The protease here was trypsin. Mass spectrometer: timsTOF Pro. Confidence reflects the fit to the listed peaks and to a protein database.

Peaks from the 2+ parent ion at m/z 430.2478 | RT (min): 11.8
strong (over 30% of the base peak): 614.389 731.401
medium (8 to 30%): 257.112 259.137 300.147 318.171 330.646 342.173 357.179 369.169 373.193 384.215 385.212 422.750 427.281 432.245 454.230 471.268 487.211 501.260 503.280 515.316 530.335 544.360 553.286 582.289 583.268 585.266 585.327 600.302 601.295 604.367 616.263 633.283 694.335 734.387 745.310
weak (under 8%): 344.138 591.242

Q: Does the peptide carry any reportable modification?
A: None.

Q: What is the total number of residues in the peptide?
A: A total of 8 residues.

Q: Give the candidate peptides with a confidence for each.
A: KDLAGDIK
Confidence: secure, 98%

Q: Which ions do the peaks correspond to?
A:
  357.179 int(DLAG)
  432.245 y4
  503.280 y5
  582.289 b6-H2O
  583.268 b6-NH3
  600.302 b6
  731.401 y7

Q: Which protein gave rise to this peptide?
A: Hypothetical ABC transporter, periplasmic binding protein (BruAb2_0896, Q577A1), residues 129 to 136.